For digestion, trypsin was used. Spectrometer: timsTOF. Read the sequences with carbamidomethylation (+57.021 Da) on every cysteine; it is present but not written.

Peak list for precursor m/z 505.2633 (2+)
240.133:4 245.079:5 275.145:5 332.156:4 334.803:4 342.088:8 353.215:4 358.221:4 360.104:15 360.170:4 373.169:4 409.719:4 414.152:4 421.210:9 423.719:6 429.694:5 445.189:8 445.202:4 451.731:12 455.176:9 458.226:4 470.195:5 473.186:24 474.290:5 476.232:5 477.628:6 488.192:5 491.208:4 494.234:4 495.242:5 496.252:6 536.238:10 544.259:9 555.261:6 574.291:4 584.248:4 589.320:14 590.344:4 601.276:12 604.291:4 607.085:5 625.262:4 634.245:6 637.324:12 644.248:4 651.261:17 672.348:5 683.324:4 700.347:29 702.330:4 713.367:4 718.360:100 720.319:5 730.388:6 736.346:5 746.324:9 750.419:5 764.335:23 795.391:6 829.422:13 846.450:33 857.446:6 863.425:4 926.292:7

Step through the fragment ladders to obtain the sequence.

The precursor has m/z 505.2633 and charge 2+, which gives a neutral mass of 1008.512 Da.

With water plus a proton (19.018) as the starting point, the y ladder from the C-terminus reads:
y(n) 474.290: +455.272 = a stretch of undetermined residues
y(n) 589.320: +115.030 = D
y(n) 718.360: +129.040 = E
y(n) 846.450: +128.090 = K
From the last y ion to the whole peptide (MH+): 163.07 = Y

b series, N-terminal end first, starting from the mass of a proton (1.007):
b(n) 421.210: +420.203 = a stretch of undetermined residues
b(n) 536.238: +115.028 = D
b(n) 651.261: +115.023 = D
b(n) 764.335: +113.074 = L/I
What remains between the final b ion and the whole peptide (MH+, less water)? 227.17 = maybe K + V; order not shown

Reading, N- to C-terminus: YKEDDL[227.17 Da] (unresolved stretches are given as masses). L stands for leucine or isoleucine, which have the same mass.

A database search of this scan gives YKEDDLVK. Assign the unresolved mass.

VK accounts for the 227.17 gap (calc. 227.163).
Its calculated mass is 1008.513 Da, and the precursor gives 1008.512.

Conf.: very high, 99%
Peaks accounted for: y6 718.360, y7 846.450, y6-H2O 700.347, int EDDL 473.186, b6 764.335, b5 651.261, int EDD 360.104, y5 589.320, y7-NH3 829.422, b4 536.238, b6-H2O 746.324, b3 421.210, precursor-H2O^2+ 496.252, b5-NH3 634.245, y4 474.290, a6 736.346, b7 863.425, int KED 373.169